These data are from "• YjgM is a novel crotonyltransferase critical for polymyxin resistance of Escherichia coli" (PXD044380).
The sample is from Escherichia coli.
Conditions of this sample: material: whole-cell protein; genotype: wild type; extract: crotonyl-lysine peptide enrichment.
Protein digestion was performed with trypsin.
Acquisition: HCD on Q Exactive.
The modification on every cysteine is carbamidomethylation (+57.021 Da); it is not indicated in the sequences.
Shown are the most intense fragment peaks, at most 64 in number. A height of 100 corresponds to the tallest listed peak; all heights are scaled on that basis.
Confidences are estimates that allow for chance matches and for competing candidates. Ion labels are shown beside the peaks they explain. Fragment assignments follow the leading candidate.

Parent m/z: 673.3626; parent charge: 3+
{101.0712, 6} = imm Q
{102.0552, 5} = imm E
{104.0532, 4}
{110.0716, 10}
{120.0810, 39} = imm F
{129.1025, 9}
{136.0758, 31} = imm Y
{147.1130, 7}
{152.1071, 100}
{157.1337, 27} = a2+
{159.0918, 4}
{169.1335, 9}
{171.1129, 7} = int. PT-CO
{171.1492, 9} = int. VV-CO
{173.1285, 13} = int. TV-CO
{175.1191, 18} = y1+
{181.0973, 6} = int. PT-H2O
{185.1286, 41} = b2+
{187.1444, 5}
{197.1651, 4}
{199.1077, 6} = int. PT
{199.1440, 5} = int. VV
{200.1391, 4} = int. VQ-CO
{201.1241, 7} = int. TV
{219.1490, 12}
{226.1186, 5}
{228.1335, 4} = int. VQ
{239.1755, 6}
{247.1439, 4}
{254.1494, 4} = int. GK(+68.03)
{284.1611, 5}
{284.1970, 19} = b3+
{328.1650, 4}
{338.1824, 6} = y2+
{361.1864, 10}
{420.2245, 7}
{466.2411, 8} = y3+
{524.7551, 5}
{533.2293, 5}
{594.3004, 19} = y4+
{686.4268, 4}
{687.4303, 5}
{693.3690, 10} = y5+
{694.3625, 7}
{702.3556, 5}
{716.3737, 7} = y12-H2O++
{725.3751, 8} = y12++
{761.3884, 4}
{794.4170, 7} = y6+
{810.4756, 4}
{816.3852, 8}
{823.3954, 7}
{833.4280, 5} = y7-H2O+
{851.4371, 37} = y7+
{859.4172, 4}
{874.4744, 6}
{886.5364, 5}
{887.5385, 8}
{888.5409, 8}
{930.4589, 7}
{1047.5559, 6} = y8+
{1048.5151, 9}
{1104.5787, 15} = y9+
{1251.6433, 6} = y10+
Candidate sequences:
1) ALVVGEPTFGK(+68.03)GTVQQYR - very high, 99%
Modifications: crotonylation on K11
Molecular formula: C92H144N24O27
Calculated monoisotopic mass: 2017.0633 Da
Precursor error: +1.3 ppm
Share of listed intensity explained: 56%
Cleavages seen: 13 of 17
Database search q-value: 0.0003
Source protein: Tail-specific protease (prc, P23865)